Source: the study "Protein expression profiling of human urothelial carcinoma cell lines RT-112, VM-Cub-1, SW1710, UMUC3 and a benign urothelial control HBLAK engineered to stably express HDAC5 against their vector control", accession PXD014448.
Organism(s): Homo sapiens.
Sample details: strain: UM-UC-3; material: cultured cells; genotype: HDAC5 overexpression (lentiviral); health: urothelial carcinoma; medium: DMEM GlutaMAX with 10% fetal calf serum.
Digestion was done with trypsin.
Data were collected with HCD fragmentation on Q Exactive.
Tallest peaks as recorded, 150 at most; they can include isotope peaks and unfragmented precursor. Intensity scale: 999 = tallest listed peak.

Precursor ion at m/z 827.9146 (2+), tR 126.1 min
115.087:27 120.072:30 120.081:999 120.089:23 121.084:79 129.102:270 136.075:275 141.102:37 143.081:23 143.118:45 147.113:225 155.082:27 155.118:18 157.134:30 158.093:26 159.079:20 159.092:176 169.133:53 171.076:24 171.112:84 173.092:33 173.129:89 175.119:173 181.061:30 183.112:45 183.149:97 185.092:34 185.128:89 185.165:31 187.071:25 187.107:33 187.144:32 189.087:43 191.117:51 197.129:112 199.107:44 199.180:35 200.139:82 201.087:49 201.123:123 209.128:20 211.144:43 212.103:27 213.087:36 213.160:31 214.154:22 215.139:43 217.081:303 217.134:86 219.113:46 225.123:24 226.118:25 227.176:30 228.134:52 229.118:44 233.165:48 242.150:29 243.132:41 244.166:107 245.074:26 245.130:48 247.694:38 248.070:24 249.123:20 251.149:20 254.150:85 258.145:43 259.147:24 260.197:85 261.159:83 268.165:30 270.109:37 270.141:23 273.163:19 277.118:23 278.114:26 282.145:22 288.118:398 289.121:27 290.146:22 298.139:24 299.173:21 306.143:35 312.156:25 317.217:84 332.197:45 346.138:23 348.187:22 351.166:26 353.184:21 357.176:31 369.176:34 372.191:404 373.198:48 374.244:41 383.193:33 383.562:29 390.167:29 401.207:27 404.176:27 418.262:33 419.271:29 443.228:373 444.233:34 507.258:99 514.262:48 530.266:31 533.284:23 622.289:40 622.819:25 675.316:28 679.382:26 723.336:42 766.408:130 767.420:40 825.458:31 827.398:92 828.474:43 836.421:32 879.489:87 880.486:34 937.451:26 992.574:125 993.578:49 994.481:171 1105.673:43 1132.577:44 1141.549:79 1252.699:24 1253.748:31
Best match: [Gln->pyro-Glu]-QLFAAFGTLTDC[Carbamidomethyl]SLK, 99%
Mass error: +4.5 ppm
Bonds covered: 12 of 14
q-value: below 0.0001
Protein match: Probable RNA-binding protein 19 (RBM19, Q9Y4C8)
Position in protein: 20-34
Taxon: Homo sapiens
Neutral mass: 1653.815 Da
Residues the ladder does not order: Q1-L2, C12-S13
Matched peaks: 120.08 imm(F) | 121.08 imm(F) isotope | 129.10 y1-18 | 147.11 y1 | 197.13 a2 | 225.12 b2 | 260.20 y2 | 306.14 internal-FGT | 332.20 internal-LFA | 372.19 b3 | 373.20 b3 isotope | 443.23 b4 | 444.23 b4 isotope | 507.26 y4 | 514.26 b5 | 622.29 y5 | 723.34 y6 | 836.42 y7 | 937.45 y8 | 994.48 y9 | 1141.55 y10
Probably co-isolated: SEALFLLLSNFTGLK (2+, m/z 826.97): 217.08 b2 | 288.12 b3 | 317.22 y3 | 418.26 y4 | 766.41 y7 | 879.49 y8 | 992.57 y9